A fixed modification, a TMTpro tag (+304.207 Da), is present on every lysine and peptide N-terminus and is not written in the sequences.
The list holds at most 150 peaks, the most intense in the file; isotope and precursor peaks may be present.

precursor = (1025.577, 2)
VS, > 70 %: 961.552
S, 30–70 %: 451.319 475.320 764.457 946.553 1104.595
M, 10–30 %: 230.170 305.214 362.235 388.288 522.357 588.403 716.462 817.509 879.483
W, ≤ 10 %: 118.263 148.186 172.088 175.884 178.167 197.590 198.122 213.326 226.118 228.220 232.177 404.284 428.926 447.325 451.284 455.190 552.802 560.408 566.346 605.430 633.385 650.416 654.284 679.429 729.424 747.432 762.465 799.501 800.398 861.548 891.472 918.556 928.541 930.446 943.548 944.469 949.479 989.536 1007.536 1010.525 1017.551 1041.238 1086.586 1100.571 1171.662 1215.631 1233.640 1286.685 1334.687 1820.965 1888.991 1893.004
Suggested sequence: GLLQTEPQN(deam)NQAK
Confidence: very high, 99%
Competing matches: none in contention
PTMs: deamidation on N9 | Molecular formula: C76[13C]14H150N20[15N]4O29 | Theoretical neutral mass: 2049.1352 Da | Bond coverage: 12 of 12 | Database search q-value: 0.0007 | Protein: Mitochondrial fission 1 protein (Fis1, Q9CQ92) | Residues: 96-108 | Organism: Mus musculus
Ions assigned: 198.12 = int. PQ-CO, 226.12 = int. PQ, 305.21 = intact tag, 362.24 = b1, 447.33 = a2, 451.32 = y1, 455.19 = int. PQN(deam)N, 475.32 = b2, 522.36 = y2, 552.80 = y7^2+, 560.41 = a3, 588.40 = b3, 633.39 = y3-NH3, 650.42 = y3, 654.28 = int. PQN(deam)NQA, 716.46 = b4, 747.43 = y4-NH3, 764.46 = y4, 799.50 = b5-H2O, 817.51 = b5, 879.48 = y5, 918.56 = a6, 928.54 = b6-H2O, 946.55 = b6, 1007.54 = y6, 1104.60 = y7, 1171.66 = b8, 1215.63 = y8-H2O, 1233.64 = y8, 1286.69 = b9, 1334.69 = y9

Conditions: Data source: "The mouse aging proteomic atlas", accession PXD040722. Organism: Mus musculus. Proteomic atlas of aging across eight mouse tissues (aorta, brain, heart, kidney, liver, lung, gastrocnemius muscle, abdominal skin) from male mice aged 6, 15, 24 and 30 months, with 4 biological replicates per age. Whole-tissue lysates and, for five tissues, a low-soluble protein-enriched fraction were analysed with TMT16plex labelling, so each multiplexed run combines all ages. Experimental condition: strain: C57BL/6J; genotype: wild type; mixed in run: ages 6, 15, 24 and 30 months. The protease used was trypsin. Spectrometer: Orbitrap Fusion Lumos.